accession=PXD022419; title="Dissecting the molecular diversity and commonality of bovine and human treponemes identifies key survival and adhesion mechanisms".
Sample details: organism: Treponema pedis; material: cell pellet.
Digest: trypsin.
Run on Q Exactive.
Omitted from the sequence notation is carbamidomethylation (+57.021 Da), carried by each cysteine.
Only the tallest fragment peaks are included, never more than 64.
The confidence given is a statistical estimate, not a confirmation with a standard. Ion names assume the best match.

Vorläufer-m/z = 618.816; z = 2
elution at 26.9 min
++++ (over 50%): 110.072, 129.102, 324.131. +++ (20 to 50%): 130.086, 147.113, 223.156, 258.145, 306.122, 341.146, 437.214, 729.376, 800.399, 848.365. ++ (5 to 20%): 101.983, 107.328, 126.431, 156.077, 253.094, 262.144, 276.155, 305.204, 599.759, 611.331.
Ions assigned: imm. H = 110.072, y1-H2O = 129.102, y1-NH3 = 130.086, y1 = 147.113, internal-DH = 253.094, y2-H2O = 258.145, y2 = 276.155, b3-H2O = 306.122, b3 = 324.131, internal-PEN = 341.146, b4 = 437.214, y6 = 729.376
Candidate sequences: {"ADHLAPENLEK": "99%"}
Formula: C53H85N15O19; Calculated monoisotopic mass: 1235.6146 Da; Matched intensity: 71%; Protein: Glycine--tRNA ligase (glyS, S5ZYR0)